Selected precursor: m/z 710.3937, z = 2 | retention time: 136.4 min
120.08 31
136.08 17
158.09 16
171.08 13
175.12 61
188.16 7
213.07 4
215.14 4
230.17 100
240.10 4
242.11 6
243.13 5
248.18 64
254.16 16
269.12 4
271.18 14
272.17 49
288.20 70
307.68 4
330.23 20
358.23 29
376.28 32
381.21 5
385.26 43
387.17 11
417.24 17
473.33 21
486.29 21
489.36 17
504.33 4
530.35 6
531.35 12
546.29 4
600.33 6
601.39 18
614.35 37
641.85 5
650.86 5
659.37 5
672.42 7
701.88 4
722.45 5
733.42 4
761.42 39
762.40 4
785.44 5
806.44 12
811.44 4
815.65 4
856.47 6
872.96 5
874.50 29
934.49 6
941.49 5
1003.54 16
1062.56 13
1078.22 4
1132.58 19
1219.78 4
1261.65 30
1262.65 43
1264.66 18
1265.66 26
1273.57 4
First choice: [TMT6plex]-QQQFLEELR
Estimated confidence: near certain, 99%
Formula: C60[13C]4H103N16[15N]O19
Precursor error: +0.5 ppm
Explained intensity: 51%
Bonds covered: 8 of 8
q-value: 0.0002
Source protein: Anoctamin-9 (ANO9, A1A5B4)
Protein's organism: Homo sapiens
Observed mass: 1418.773 Da
Stretches of unproven order: none
Fragment assignments:
120.08 31 Imm-F
136.08 17 unknown
158.09 16 y(1)-NH3
171.08 13 unknown
175.12 61 y(1)
188.16 7 unknown
213.07 4 unknown
215.14 4 internal-LE-CO
230.17 100 cleaved tag
240.10 4 unknown
242.11 6 unknown
243.13 5 internal-LE
248.18 64 unknown
254.16 16 unknown
269.12 4 unknown
271.18 14 y(2)-NH3
272.17 49 unknown
288.20 70 y(2)
307.68 4 unknown
330.23 20 a(1)
358.23 29 b(1)
376.28 32 unknown
381.21 5 unknown
385.26 43 unknown
387.17 11 unknown
417.24 17 y(3)
473.33 21 unknown
486.29 21 b(2)
489.36 17 unknown
504.33 4 unknown
530.35 6 unknown
531.35 12 unknown
546.29 4 y(4)
600.33 6 unknown
601.39 18 unknown
614.35 37 b(3)
641.85 5 unknown
650.86 5 unknown
659.37 5 y(5)
672.42 7 unknown
701.88 4 prec-NH3 2+
722.45 5 unknown
733.42 4 a(4)
761.42 39 b(4)
762.40 4 unknown
785.44 5 unknown
806.44 12 y(6)
811.44 4 unknown
815.65 4 unknown
856.47 6 unknown
872.96 5 unknown
874.50 29 b(5)
934.49 6 y(7)
941.49 5 unknown
1003.54 16 b(6)
1062.56 13 y(8)
1078.22 4 unknown
1132.58 19 b(7)
1219.78 4 unknown
1261.65 30 unknown
1262.65 43 unknown
1264.66 18 unknown
1265.66 26 unknown
1273.57 4 unknown

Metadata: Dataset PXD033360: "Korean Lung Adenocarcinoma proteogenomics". The origin of the sample is Homo sapiens. Sample details: material: lung tissue; clinical group: never-smoker lung adenocarcinoma without EGFR or ALK alteration; extract: tryptic peptides, high-pH reversed-phase fraction, global proteome; fraction: 4. Digestion of the proteins employed trypsin. Instrument: Q Exactive (fragmentation by HCD).